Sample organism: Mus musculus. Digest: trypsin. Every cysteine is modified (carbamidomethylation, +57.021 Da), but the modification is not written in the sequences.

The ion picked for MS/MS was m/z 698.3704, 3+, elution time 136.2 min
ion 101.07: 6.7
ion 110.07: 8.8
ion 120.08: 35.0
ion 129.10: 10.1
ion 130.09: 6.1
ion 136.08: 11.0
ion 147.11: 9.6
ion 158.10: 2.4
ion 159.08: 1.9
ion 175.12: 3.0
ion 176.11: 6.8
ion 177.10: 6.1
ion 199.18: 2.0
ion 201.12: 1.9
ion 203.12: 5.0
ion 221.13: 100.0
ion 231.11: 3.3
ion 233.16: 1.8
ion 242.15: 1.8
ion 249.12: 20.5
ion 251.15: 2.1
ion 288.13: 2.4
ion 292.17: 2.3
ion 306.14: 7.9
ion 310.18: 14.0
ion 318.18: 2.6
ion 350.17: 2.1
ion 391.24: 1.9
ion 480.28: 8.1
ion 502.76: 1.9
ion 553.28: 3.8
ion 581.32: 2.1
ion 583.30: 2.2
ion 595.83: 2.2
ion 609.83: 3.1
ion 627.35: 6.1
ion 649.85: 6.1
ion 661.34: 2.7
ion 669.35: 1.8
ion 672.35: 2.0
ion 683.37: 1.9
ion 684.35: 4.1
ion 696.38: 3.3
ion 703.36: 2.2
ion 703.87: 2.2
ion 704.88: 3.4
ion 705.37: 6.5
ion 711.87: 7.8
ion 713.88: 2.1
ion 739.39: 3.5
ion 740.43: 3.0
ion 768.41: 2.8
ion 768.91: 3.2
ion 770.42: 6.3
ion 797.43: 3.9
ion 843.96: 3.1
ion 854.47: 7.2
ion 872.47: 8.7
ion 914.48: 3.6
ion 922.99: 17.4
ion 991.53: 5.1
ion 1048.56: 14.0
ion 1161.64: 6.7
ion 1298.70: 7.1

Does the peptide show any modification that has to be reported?
None to report.

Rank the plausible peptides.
{"TFTGFLQHLGHNLFGLYK": "99%"}

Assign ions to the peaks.
147.11 is y1 | 310.18 is y2 | 480.28 is y4 | 627.35 is y5 | 740.43 is y6 | 854.47 is y7 | 991.53 is y8 | 1048.56 is y9 | 1161.64 is y10 | 581.32 is y10^2 | 1298.70 is y11 | 649.85 is y11^2 | 713.88 is y12^2 | 770.42 is y13^2 | 843.96 is y14^2 | 872.47 is y15^2 | 922.99 is y16^2 | 249.12 is b2 | 350.17 is b3 | 129.10 is y1-H2O | 130.09 is y1-NH3 | 292.17 is y2-H2O | 705.37 is y12-NH3^2 | 914.48 is y16-NH3^2 | 231.11 is b2-H2O | 221.13 is a2 | 159.08 is int TG | 242.15 is int LQ | 251.15 is int HL | 288.13 is int FTG-H2O | 306.14 is int FTG | 318.18 is int GFL | 101.07 is Imm-Q | 110.07 is Imm-H | 120.08 is Imm-F | 136.08 is Imm-Y

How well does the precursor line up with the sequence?
The theoretical value, m/z 698.3704, yields a relative error of 0.0 ppm.

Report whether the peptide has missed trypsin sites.
No missed cleavages.

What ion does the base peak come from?
Ion: a2. m/z: 221.13. Corresponds to the first 2 residues (TF), charge 1+, minus CO.